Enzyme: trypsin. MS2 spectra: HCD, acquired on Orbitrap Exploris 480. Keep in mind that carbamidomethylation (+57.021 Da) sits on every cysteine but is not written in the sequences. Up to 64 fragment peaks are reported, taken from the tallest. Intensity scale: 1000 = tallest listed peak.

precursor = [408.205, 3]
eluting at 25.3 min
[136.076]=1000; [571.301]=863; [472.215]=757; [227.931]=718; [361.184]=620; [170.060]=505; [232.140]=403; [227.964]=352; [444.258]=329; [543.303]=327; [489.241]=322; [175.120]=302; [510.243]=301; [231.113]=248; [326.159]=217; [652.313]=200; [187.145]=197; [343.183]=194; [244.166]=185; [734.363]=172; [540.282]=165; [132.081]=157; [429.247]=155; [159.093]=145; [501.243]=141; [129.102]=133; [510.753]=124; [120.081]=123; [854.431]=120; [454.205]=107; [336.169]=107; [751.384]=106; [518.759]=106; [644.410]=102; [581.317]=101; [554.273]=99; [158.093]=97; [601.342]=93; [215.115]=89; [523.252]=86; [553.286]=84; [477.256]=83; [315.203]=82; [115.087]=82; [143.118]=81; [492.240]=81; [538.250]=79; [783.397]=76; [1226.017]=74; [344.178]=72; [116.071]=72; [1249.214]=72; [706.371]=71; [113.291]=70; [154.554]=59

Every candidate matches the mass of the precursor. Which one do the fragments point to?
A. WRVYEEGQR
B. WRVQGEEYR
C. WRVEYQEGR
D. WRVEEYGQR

Option: C; peptide: WRVEYQEGR. The b and y ion matches total 5 for A, 3 for B, 9 for C and 6 for D.

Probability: 0.99
What each peak is:
ion	m/z
immonium Y	136.076
b4+	571.301
y4-NH3+	472.215
y3+	361.184
y2+	232.140
a4+	543.303
y4+	489.241
y1+	175.120
y8-NH3++	510.243
b2-NH3+	326.159
y5+	652.313
b2+	343.183
b5+	734.363
immonium W	159.093
y8++	518.759
b4-NH3+	554.273
y1-NH3+	158.093
y2-NH3+	215.115
b4-H2O+	553.286
a5+	706.371